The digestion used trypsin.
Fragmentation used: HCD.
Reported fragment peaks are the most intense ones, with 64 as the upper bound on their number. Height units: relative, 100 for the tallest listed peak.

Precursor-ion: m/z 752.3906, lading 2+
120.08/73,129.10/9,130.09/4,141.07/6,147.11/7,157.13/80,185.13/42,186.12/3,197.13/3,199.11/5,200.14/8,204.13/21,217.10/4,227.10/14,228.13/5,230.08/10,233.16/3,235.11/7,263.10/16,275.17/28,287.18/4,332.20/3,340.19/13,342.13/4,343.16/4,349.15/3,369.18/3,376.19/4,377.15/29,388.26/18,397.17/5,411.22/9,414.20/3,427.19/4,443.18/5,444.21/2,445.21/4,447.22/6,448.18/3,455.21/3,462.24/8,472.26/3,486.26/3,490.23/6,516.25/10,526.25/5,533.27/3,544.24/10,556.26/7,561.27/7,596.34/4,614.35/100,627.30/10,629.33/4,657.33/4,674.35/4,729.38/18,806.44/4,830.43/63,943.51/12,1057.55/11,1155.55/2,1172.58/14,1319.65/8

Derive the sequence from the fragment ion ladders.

Precursor (2+) at m/z 752.3906: neutral mass 1502.767 Da.

y ions read from the C-terminal end; the starting point is water plus a proton (19.018):
y1 147.11: +128.09 = K
y2 204.13: +57.02 = G
y3 275.17: +71.04 = A
y4 388.26: +113.09 = L/I
y6 614.35: +226.09 = a gap (could be E + P, in either order)
y7 729.38: +115.03 = D
y8 830.43: +101.05 = T
y9 943.51: +113.08 = L/I
y10 1057.55: +114.04 = N
y11 1172.58: +115.03 = D
y12 1319.65: +147.07 = F
Going from the last y ion to the whole peptide (MH+): 184.12 = a gap (could be A + L/I, in either order)

The b series is read from the N-terminus and starts from a proton (1.007):
b2 185.13: +184.12 = a gap (could be A + L/I, in either order)
b3 332.20: +147.07 = F
b4 447.22: +115.02 = D
b5 561.27: +114.05 = N
b6 674.35: +113.08 = L/I

Result: (184.12 Da)FDNLTD(226.09 Da)LAGK, incomplete where a mass is shown. Read L as L or I.

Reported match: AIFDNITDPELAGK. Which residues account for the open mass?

The gap of 184.12 is AI, calculated 184.121.
The gap of 226.09 is PE, calculated 226.095.
Calculated mass 1502.762 Da; observed 1502.767 Da.

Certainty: 99%
Fragment assignments: 147.11 (y1), 204.13 (y2), 275.17 (y3), 388.26 (y4), 614.35 (y6), 729.38 (y7), 830.43 (y8), 943.51 (y9), 472.26 (y9^2+), 1057.55 (y10), 1172.58 (y11), 1319.65 (y12), 185.13 (b2), 332.20 (b3), 447.22 (b4), 561.27 (b5), 674.35 (b6), 129.10 (y1-H2O), 130.09 (y1-NH3), 186.12 (y2-H2O), 596.34 (y6-H2O), 1155.55 (y11-NH3), 544.24 (b5-NH3), 657.33 (b6-NH3), 157.13 (a2), 533.27 (a5), 199.11 (int(PE-CO)), 200.14 (int(NI-CO)), 227.10 (int(PE)), 228.13 (int(NI)), 230.08 (int(DN)), 235.11 (int(FD-CO)), 263.10 (int(FD)), 340.19 (int(PEL)), 342.13 (int(DPE)), 343.16 (int(DNI)), 376.19 (int(IFD)), 377.15 (int(FDN)), 411.22 (int(PELA)), 443.18 (int(TDPE)), 444.21 (int(DNIT)), 455.21 (int(DPEL)), 490.23 (int(IFDN)), 120.08 (F immonium)